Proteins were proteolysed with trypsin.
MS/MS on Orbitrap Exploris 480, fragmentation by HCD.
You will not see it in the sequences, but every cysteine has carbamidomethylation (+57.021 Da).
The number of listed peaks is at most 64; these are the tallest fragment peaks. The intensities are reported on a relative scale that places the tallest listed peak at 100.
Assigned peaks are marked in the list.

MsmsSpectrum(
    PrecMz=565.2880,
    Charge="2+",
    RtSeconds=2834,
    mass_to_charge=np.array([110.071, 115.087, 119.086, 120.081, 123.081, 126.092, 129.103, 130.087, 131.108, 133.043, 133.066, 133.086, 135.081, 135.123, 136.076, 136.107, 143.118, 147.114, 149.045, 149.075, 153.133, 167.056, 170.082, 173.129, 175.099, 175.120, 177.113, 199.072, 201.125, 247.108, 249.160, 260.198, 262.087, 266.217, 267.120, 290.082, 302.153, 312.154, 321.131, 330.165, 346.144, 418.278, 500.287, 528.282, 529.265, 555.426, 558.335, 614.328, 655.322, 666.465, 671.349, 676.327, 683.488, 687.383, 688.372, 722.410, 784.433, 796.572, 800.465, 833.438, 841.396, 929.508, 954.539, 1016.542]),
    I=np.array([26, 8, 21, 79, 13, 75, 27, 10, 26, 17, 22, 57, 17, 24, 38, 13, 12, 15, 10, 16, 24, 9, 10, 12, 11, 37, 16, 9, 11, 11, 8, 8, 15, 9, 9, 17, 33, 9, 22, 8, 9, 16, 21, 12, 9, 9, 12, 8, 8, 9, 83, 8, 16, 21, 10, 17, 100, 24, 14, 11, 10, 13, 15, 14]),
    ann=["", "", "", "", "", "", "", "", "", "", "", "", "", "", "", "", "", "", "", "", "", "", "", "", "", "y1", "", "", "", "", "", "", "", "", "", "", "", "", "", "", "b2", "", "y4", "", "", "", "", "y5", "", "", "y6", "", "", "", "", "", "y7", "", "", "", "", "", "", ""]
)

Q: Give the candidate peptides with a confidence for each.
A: MK[+86.0004]IGNPLDR (secure)

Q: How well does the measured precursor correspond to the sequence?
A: The theoretical m/z is 565.2871, which gives an error of +1.5 ppm.

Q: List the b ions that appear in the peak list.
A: b2.

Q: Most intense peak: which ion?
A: You are looking at y7 at m/z 784.433, which corresponds to the last 7 residues (IGNPLDR), charge 1+.

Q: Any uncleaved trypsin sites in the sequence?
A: It has none.